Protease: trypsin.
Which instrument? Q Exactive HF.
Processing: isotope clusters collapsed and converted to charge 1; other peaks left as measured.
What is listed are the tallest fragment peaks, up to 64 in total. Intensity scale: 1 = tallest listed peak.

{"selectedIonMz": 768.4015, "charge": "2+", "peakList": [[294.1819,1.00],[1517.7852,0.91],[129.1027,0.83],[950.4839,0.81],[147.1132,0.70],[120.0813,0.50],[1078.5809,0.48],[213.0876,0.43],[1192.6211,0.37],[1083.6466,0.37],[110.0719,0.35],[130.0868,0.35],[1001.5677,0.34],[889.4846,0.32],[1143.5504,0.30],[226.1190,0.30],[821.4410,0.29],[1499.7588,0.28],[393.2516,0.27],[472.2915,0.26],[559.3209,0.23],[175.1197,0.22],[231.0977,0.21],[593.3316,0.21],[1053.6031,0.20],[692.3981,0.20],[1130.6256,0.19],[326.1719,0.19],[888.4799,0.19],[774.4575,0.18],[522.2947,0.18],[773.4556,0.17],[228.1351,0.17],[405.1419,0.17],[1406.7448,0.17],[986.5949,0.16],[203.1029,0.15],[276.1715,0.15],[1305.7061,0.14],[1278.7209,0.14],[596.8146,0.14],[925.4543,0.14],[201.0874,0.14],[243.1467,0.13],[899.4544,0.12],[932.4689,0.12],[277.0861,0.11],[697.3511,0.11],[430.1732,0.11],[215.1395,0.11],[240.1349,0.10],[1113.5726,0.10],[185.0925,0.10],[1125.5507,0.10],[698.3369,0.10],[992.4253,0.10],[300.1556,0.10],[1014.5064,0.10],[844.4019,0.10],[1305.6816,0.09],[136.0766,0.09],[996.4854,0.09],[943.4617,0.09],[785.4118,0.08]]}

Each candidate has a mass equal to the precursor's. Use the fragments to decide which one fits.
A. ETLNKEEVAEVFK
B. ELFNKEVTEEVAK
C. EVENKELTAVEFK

The answer is A. Count of matched b and y ions: 18 for A, 2 for B and 8 for C.

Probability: 99%
Assigned peaks:
ion	m/z
imm F	120.08
y1-H2O	129.10
y1-NH3	130.09
y1	147.11
int AE	201.09
a2	203.10
b2-H2O	213.09
int TL	215.14
int LN	228.14
b2	231.10
int NK	243.15
y2-H2O	276.17
y2	294.18
int EVA	300.16
b3-H2O	326.17
y3	393.25
y4	522.29
y5	593.33
y10^2	596.81
y6	692.40
b6-H2O	697.35
b6-NH3	698.34
y7	821.44
b7	844.40
b8-H2O	925.45
y8-H2O	932.47
b8	943.46
y8	950.48
b9	1014.51
y9	1078.58
b10-H2O	1125.55
b10	1143.55
y10	1192.62
y11	1305.71
y12	1406.74